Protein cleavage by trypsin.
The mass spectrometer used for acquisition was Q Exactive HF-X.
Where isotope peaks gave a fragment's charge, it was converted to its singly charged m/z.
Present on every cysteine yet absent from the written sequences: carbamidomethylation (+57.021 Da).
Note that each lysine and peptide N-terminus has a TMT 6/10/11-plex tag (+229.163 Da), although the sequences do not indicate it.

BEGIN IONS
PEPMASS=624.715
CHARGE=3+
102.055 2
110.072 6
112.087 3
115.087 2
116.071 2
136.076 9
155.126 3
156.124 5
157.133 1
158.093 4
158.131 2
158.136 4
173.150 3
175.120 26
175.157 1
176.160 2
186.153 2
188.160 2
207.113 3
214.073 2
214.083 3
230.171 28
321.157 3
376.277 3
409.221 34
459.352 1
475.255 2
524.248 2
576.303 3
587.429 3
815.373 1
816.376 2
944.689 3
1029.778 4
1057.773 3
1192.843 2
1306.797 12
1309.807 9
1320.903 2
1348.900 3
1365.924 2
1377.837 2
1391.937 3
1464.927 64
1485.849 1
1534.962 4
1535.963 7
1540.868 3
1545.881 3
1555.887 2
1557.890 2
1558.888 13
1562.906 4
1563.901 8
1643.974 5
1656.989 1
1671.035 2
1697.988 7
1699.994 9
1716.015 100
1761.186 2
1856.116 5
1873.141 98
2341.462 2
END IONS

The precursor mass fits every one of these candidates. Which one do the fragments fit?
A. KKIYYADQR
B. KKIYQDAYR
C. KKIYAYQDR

(B)
Ion types: b and y; matched: 6 for A, 9 for B and 6 for C.

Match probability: 0.99
Fragment annotation: y3 409.221, whole tag 230.171, y1 175.120, imm Y 136.076, b7 M+1 1535.963, a3 1029.778, b7 1534.962, y1-NH3 158.093, b2 944.689, b5 1348.900, y2-NH3 321.157, imm R-NH3 112.087, b3 1057.773, b1 587.429, y4 524.248, a5 1320.903, y6 815.373